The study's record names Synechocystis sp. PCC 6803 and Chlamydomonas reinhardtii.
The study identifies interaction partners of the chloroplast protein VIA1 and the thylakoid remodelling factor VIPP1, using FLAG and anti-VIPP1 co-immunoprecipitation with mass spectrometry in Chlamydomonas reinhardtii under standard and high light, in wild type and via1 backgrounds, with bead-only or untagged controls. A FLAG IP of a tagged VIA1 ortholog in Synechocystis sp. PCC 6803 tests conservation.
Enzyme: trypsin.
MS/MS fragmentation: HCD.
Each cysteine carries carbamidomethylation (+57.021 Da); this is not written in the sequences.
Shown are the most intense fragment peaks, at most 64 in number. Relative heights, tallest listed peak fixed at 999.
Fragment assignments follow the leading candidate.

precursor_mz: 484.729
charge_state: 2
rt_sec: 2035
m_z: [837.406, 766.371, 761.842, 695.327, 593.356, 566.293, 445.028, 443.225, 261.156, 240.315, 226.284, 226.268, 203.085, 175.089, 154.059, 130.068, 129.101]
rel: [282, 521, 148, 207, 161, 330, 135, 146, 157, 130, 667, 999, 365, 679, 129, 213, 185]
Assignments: 175.089: a_2 | 766.371: y_7 | 203.085: b_2 | 566.293: y_5 | 837.406: y_8 | 695.327: y_6 | 129.101: y_1-H2O | 261.156: y_2
Matches:
- MAAESFANK | confident, 99%
PTMs: none
Matched intensity: 50%
Source protein: MPN domain-containing protein (CHLRE_01g016050v5, A0A2K3E5Q8)
Protein positions: 1266-1274
Protein's organism: Chlamydomonas reinhardtii
Measured neutral mass: 967.443 Da
Order not fixed by the main ion series: S5-A7, N8-K9